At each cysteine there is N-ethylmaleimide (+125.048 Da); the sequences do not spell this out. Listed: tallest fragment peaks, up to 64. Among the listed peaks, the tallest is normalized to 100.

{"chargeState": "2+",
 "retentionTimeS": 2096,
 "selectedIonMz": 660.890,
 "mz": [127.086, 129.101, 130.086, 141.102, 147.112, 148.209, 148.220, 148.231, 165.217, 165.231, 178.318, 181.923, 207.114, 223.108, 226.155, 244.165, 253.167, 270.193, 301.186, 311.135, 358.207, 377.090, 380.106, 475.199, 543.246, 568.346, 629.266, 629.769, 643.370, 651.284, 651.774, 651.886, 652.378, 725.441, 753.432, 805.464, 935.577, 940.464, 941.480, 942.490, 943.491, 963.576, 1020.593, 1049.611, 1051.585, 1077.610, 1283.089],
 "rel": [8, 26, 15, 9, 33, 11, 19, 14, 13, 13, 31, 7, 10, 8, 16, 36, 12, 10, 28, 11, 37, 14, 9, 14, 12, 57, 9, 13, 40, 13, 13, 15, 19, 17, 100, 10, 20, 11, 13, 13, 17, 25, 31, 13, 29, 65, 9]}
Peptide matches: {"LRGAGIGQPLGGPK": 0.99}
Mods: none
Chemical formula: C58H101N19O16
Calculated monoisotopic mass: 1319.7674 Da
Bonds covered: 6 of 13
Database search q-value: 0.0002
Peak labels: 147.11 y1+; 244.17 y2+; 301.19 y3+; 358.21 y4+; 1051.59 y12+; 270.19 b2+; 753.43 b8+; 963.58 b10+; 1020.59 b11+; 1077.61 b12+; 129.10 y1-H2O+; 130.09 y1-NH3+; 226.16 y2-H2O+; 253.17 b2-NH3+; 725.44 a8+; 935.58 a10+; 1049.61 a12+; 651.89 parent-H2O++; 652.38 parent-NH3++

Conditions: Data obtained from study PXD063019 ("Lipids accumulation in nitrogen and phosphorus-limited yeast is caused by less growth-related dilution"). The study's record names Yarrowia lipolytica and Rhodotorula toruloides. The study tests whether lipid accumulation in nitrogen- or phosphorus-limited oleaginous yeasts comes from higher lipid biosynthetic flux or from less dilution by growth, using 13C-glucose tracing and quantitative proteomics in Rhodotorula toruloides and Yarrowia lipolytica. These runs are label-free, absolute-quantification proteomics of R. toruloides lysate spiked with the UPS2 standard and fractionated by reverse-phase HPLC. Sample conditions: strain: IFO0880; material: cells; method: label-free data-dependent acquisition, Orbitrap Fusion Lumos. Proteolysis was carried out with trypsin. How were the ions fragmented? By HCD.